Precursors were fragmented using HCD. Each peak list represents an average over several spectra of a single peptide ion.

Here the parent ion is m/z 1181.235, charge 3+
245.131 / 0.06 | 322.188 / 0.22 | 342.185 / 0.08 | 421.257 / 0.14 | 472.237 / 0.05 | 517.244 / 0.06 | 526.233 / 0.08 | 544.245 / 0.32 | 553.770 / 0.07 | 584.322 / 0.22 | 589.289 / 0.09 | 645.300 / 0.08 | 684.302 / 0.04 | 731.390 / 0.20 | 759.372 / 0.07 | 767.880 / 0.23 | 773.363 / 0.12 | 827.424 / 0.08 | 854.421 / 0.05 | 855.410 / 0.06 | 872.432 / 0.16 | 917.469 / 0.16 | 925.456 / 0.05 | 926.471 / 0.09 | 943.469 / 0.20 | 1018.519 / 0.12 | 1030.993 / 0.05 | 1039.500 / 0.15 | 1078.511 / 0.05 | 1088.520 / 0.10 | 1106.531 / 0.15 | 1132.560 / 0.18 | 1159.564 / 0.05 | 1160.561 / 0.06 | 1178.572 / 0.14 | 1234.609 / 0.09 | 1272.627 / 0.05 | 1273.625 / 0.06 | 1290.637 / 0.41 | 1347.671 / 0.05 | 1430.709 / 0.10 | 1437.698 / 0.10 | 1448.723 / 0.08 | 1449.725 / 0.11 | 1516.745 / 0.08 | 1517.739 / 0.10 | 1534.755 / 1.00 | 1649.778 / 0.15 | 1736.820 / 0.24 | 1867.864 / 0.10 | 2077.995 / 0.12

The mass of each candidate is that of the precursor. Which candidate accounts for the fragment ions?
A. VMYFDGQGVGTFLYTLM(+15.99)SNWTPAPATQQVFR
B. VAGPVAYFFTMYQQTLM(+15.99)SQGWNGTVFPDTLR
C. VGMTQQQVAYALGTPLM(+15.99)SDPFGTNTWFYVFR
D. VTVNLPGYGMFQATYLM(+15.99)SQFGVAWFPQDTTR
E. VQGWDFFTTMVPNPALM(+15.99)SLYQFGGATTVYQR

Pick C, VGMTQQQVAYALGTPLM(+15.99)SDPFGTNTWFYVFR. Tally of matched b and y ions: 2 for A, 1 for B, 20 for C, 0 for D and 0 for E.

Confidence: 0.99
Identified fragments: 245.131 [int PF], 322.188 [y2], 421.257 [y3], 517.244 [b5], 584.322 [y4], 645.300 [b6], 731.390 [y5], 759.372 [y12-NH3^2], 767.880 [y12^2], 773.363 [b7], 854.421 [b8-H2O], 855.410 [b8-NH3], 872.432 [b8], 917.469 [y6], 925.456 [b9-H2O], 943.469 [b9], 1018.519 [y7], 1088.520 [b10-H2O], 1106.531 [b10], 1132.560 [y8], 1159.564 [b11-H2O], 1160.561 [b11-H2O 13C], 1273.625 [b12-NH3], 1347.671 [b13], 1430.709 [b14-H2O], 1437.698 [y11], 1448.723 [b14], 1449.725 [b14 13C], 1516.745 [y12-H2O], 1517.739 [y12-H2O 13C], 1534.755 [y12], 1649.778 [y13], 1736.820 [y14]